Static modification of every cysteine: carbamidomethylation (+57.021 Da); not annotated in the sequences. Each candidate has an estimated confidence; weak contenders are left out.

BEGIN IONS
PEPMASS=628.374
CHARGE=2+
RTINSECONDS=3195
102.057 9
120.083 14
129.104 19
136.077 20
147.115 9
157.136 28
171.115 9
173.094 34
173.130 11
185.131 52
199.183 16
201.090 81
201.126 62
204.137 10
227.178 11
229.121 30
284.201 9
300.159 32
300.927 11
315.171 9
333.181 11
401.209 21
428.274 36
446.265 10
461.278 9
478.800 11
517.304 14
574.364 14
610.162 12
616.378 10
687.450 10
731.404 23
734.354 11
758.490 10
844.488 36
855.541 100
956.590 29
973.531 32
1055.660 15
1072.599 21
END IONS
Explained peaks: 855.54 (y8) | 201.09 (b2) | 201.13 (int(VT)) | 428.27 (y8²⁺) | 173.09 (a2) | 300.16 (b3) | 229.12 (int(EV)) | 956.59 (y9) | 401.21 (b4) | 129.10 (y1-H2O) | 199.18 (int(IL-CO)) | 1055.66 (y10) | 574.36 (y5) | 173.13 (int(VT-CO)) | 478.80 (y9²⁺) | 227.18 (int(IL)) | 687.45 (y6) | 758.49 (y7) | 461.28 (y4) | 147.12 (y1) | 315.17 (int(LNS)) | 102.06 (immonium E)
Call: AEVTPAILNSLK (prob. 99%)
Molecular formula: C56H98N14O18
Monoisotopic mass: 1254.7184 Da
Intensity explained: 63%
Bond coverage: 8 of 11
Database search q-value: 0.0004
Protein match: Polysaccharide deacetylase family protein (RAK27_09455, A0AAW9K3U6)
Residues: 281-292
Protein's organism: Carnobacterium maltaromaticum
Neutral mass: 1254.733 Da
Likely interfering peptide: LAVELDVAIEGK [z=2] - 185.13 (b2) | 204.14 (y2) | 284.20 (b3) | 333.18 (y3) | 446.27 (y4) | 517.30 (y5) | 616.38 (y6) | 731.40 (y7) | 844.49 (y8) | 973.53 (y9) | 1072.60 (y10)

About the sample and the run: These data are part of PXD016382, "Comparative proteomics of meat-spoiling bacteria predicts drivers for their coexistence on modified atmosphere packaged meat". Sample details: material: bacterial cells; medium: meat simulation medium; time: exponential growth phase. Digest: trypsin. Fragment spectra were generated by HCD and measured on Q Exactive HF-X.